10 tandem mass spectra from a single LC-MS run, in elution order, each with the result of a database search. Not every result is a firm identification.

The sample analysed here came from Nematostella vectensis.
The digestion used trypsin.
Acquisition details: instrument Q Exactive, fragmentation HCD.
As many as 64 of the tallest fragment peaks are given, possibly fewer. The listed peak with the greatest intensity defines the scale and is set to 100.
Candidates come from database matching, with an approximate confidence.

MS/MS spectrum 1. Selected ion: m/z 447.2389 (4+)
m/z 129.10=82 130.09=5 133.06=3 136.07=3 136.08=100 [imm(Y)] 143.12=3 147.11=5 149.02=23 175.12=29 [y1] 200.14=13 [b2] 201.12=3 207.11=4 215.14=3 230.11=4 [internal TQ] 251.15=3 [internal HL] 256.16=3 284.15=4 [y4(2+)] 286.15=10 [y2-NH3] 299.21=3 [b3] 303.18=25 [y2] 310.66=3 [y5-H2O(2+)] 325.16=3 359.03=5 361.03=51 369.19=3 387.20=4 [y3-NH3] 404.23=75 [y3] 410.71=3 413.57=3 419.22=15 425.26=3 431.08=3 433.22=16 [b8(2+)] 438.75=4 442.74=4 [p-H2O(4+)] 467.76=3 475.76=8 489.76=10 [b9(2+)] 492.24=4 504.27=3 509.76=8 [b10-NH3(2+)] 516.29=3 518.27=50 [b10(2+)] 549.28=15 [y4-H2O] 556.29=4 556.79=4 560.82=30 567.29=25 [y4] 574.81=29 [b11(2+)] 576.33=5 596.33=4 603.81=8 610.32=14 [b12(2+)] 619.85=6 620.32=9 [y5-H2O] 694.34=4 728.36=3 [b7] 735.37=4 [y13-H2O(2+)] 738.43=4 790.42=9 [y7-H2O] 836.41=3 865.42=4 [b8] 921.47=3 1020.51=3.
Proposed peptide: AKVNNNSHLGLAYTQR 99%
Precursor error: -0.9 ppm; Bonds covered: 11 of 15; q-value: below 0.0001; Taxon: Nematostella vectensis; Neutral mass: 1784.926 Da

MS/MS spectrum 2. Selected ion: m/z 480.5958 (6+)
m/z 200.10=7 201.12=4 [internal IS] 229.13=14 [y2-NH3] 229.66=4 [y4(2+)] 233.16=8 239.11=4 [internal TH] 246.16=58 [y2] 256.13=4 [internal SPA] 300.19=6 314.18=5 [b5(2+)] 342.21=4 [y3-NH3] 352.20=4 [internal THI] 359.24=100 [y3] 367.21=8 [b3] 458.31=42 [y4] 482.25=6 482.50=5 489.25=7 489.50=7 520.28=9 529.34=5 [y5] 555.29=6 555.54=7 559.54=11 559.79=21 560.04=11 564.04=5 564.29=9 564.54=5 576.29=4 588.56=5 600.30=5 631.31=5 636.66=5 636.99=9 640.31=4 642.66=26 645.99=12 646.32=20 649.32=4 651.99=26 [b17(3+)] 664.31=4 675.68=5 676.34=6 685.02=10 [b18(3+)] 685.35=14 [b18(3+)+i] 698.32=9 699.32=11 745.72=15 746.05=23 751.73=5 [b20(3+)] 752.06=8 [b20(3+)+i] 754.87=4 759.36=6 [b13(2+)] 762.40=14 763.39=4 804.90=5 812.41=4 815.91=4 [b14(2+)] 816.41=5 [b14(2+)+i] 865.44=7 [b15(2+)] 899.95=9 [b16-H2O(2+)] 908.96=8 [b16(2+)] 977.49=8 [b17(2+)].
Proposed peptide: KTHIFTGNTDQHHIVSHVISPAVIAR 99%
Precursor error: -1.8 ppm; Bonds covered: 13 of 25; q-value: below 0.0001; Taxon: Nematostella vectensis; Neutral mass: 2877.531 Da

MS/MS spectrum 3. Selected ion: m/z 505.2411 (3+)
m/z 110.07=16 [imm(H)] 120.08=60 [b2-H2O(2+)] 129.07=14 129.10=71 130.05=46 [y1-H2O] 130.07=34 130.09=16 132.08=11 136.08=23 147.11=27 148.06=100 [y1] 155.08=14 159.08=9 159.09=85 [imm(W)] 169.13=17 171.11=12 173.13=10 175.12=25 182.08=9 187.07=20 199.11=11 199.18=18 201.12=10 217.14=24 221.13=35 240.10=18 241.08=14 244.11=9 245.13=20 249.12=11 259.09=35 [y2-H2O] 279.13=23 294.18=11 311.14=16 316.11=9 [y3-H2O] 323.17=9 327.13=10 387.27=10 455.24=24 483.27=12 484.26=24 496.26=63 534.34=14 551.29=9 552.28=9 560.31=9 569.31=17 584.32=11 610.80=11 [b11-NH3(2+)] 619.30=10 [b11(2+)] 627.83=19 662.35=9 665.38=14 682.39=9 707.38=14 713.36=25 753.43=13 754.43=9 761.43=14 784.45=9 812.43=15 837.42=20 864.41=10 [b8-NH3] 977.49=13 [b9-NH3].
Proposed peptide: QKGHDAPFIWGEE 60%
Neutral mass: 1512.701 Da

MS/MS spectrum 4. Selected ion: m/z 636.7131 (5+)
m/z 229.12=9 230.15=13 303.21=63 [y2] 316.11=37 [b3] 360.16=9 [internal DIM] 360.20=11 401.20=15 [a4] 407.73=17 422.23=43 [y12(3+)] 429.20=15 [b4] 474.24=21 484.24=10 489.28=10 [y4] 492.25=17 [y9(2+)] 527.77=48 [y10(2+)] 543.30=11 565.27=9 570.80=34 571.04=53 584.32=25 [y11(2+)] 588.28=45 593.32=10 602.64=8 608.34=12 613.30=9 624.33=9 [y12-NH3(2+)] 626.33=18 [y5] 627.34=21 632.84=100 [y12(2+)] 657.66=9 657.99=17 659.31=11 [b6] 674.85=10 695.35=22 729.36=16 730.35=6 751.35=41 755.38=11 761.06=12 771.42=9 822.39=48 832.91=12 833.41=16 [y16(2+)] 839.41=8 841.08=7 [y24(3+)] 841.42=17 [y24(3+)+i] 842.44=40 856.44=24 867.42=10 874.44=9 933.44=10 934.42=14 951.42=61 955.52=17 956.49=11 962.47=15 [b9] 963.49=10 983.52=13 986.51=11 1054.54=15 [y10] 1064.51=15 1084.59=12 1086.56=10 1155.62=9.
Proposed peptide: AEDIMVGFVSQHVTPGSC[+57.0215]PLAGNSVHADKR 90%
Precursor error: +0.1 ppm; Bonds covered: 12 of 29; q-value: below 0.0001; Taxon: Nematostella vectensis; Neutral mass: 3178.529 Da
Likely interfering peptide: TKPIEC[+57.0215]IIEAYNNGQR, 3+, precursor 635.99. Ions: b2 230.15, y3 360.20, y4 474.24, y5 588.28, b6 729.36, y6 751.35, y7 822.39, b7 842.44, y8 951.42, y9 1064.51

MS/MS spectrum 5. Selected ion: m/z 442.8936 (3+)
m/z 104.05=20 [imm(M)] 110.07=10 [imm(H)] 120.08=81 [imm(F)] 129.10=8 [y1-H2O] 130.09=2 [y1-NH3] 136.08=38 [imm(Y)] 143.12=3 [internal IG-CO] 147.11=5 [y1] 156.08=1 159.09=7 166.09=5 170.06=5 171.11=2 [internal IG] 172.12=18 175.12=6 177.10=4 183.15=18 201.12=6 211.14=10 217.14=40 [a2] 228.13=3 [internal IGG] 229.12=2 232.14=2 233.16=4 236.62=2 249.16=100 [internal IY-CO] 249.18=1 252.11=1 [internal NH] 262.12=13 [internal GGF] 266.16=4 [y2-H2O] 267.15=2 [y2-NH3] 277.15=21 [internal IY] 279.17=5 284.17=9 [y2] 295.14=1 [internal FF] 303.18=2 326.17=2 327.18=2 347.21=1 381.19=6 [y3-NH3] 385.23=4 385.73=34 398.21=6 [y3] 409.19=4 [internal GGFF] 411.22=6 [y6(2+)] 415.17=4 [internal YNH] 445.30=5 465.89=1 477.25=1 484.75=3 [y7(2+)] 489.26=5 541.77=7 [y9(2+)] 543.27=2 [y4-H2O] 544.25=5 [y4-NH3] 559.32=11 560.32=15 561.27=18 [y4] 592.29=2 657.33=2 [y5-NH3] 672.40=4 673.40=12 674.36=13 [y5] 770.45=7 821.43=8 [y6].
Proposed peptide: MIGGFFIYNHK 99%
Precursor error: -0.1 ppm; Bonds covered: 8 of 10; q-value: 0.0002; Taxon: Nematostella vectensis; Neutral mass: 1325.659 Da

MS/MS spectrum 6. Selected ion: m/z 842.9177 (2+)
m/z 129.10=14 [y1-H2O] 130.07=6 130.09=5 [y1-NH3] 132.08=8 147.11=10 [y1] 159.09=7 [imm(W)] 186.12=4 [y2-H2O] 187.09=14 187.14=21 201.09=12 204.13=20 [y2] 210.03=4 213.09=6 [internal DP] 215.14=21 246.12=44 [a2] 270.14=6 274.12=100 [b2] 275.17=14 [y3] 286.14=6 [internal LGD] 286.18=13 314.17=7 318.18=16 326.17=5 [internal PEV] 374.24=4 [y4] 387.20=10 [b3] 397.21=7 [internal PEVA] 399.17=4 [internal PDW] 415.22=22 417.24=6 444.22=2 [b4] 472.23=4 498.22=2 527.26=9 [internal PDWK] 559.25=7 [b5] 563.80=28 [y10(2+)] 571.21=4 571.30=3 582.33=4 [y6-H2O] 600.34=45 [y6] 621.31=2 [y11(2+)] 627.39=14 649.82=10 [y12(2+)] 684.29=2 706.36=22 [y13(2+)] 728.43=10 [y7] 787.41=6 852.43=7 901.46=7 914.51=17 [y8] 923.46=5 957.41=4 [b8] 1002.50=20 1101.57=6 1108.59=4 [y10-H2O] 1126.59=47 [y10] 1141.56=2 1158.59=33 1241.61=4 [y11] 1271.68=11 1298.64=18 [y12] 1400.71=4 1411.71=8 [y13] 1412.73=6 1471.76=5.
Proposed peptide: SWLGDPDWKPEVAGK 99%
Precursor error: -2.9 ppm; Bonds covered: 11 of 14; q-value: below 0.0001; Taxon: Nematostella vectensis; Neutral mass: 1683.821 Da

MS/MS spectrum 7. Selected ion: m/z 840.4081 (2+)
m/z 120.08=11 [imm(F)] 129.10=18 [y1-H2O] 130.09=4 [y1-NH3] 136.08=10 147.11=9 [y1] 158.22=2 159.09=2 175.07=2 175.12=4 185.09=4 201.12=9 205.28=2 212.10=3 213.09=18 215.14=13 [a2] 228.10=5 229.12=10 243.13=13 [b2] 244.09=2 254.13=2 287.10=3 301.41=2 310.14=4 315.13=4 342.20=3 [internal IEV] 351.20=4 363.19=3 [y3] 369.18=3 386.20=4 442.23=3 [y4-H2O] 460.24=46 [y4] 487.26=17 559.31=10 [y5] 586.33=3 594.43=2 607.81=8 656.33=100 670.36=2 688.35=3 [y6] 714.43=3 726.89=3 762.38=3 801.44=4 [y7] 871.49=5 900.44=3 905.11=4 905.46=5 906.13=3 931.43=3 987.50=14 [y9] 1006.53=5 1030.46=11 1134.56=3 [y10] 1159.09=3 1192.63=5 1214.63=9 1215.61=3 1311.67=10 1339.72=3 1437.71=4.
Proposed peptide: IETDSFGEIEVPSEK 99%
Precursor error: +4.7 ppm; Bonds covered: 9 of 14; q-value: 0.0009; Taxon: Nematostella vectensis; Neutral mass: 1678.802 Da

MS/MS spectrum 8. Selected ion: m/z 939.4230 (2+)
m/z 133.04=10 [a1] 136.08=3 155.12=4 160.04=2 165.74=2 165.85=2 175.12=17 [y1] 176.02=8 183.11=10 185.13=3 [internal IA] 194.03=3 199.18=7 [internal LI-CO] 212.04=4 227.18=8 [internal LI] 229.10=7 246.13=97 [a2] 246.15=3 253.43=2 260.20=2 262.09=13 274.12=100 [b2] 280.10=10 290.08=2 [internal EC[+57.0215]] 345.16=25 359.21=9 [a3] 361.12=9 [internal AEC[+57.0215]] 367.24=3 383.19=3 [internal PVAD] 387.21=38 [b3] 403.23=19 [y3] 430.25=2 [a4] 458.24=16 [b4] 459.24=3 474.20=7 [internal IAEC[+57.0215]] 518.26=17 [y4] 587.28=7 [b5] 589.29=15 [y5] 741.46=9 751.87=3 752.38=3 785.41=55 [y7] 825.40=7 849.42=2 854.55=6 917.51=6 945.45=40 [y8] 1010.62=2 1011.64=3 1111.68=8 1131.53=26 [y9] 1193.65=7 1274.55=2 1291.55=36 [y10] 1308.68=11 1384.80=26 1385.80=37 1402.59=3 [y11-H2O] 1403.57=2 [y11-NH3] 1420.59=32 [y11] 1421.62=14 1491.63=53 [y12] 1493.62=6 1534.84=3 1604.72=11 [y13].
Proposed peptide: C[+57.0215]LIAEC[+57.0215]WC[+57.0215]PVADLDR 99%
Precursor error: +2.4 ppm; Bonds covered: 11 of 14; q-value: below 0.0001; Taxon: Nematostella vectensis; Neutral mass: 1876.831 Da

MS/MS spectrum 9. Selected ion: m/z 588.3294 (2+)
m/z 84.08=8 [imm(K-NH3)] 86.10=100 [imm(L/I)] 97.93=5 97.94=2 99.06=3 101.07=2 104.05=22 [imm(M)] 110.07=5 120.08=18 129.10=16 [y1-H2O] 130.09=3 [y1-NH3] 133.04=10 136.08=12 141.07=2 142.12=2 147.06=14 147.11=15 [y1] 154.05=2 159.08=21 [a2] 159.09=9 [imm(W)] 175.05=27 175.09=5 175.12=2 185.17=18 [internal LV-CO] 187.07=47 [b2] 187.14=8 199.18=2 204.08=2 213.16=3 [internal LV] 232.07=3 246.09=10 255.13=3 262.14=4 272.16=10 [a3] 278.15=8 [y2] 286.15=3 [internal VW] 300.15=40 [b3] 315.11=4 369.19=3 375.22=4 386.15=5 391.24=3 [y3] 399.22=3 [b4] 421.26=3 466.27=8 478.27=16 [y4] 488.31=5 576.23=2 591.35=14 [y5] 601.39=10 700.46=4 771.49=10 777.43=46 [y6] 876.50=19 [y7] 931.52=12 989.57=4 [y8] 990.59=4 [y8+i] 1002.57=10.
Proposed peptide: DALVWLSLMK 99%
Precursor error: +1.9 ppm; Bonds covered: 8 of 9; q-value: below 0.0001; Taxon: Nematostella vectensis; Neutral mass: 1174.644 Da

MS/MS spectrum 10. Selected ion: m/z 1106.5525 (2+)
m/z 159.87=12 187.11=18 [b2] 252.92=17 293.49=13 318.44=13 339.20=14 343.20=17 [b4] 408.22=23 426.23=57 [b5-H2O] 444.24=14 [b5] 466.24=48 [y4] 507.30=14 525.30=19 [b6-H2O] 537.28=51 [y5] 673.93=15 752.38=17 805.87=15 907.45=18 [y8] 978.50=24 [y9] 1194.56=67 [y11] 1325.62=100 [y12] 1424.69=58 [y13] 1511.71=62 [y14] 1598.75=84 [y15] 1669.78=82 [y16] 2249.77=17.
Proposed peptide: SVGVTVASSVMSEAEQLAGSFR 99%
Precursor error: +2.8 ppm; Bonds covered: 13 of 21; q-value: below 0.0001; Taxon: Nematostella vectensis; Neutral mass: 2211.090 Da